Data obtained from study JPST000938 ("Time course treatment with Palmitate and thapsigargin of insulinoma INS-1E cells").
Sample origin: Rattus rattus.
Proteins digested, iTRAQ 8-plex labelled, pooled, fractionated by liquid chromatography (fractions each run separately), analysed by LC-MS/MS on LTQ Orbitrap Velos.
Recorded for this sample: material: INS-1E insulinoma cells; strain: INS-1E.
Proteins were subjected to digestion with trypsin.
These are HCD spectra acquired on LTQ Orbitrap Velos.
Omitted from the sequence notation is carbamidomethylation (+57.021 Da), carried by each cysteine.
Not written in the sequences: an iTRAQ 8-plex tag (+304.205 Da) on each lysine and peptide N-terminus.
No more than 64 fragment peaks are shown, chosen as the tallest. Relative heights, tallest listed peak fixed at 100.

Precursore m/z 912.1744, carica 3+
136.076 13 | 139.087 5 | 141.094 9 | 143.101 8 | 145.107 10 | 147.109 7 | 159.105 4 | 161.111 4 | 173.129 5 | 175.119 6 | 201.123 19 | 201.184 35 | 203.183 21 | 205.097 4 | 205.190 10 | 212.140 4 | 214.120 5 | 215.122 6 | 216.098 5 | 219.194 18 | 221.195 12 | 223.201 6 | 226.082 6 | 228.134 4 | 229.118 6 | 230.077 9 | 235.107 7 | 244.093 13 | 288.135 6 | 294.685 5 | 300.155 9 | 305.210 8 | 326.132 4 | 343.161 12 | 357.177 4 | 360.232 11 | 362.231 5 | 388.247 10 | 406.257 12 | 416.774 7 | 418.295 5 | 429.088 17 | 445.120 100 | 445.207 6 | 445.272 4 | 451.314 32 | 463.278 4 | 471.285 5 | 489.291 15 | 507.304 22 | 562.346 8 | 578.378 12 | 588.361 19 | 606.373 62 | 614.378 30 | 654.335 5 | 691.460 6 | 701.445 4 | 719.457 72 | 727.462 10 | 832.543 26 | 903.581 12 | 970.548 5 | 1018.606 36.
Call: TTVLLADINDFGTVNEIYK
Reliability: 0.99
Formula: C110[13C]14H200N28[15N]2O38
Theoretical neutral mass: 2733.5050 Da
Precursor mass error: -1.3 ppm
Matched intensity: 57%
Cleavages seen: 11 of 18
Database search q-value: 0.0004
Observed mass: 2733.501 Da
Fragment matches:
* 136.076 = Y immonium
* 173.129 = int(TV-CO)
* 201.123 = int(TV)
* 205.097 = int(FG)
* 214.120 = int(VN)
* 216.098 = int(NE-CO)
* 226.082 = int(NE-H2O)
* 228.134 = int(IN)
* 229.118 = int(DI)
* 230.077 = int(ND)
* 244.093 = int(NE)
* 300.155 = int(LAD)
* 305.210 = whole tag
* 343.161 = int(DIN)
* 357.177 = int(NEI)
* 406.257 = b1
* 451.314 = y1
* 489.291 = b2-H2O
* 507.304 = b2
* 578.378 = a3
* 588.361 = b3-H2O
* 606.373 = b3
* 614.378 = y2
* 691.460 = a4
* 701.445 = b4-H2O
* 719.457 = b4
* 727.462 = y3
* 832.543 = b5
* 903.581 = b6
* 970.548 = y5
* 1018.606 = b7